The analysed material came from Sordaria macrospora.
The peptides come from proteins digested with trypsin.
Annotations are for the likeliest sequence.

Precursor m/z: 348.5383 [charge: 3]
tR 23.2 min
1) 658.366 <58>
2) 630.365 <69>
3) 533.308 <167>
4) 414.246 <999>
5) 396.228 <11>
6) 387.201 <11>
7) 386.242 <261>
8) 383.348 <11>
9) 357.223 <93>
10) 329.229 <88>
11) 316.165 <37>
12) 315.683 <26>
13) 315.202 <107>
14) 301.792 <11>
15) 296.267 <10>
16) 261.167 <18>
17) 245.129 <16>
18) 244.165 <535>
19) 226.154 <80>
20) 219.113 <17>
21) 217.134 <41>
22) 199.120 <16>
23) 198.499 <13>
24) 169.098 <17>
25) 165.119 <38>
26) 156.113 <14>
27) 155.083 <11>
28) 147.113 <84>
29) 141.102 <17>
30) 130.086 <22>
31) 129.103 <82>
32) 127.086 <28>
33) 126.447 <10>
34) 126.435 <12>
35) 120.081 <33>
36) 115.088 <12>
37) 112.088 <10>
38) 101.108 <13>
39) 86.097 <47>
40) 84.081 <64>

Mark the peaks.
414.246 b4, 244.165 y2, 386.242 y4, 533.308 y5, 315.202 y3, 357.223 b3, 329.229 a3, 147.113 y1, 129.103 y1-H2O, 226.154 y2-H2O, 630.365 y6, 84.081 immonium K-NH3, 658.366 b6, 86.097 immonium L/I, 217.134 PF-CO internal, 316.165 PFA internal, 120.081 immonium F, 127.086 GP-CO internal, 315.683 y6++, 130.086 y1-NH3, 169.098 AP internal, 141.102 AP-CO internal, 219.113 FA internal, 245.129 PF internal, 101.108 immonium K, 155.083 GP internal, 387.201 PFAA internal, 112.088 immonium R-NH3

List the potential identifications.
  RSIGPFAAPK (99%)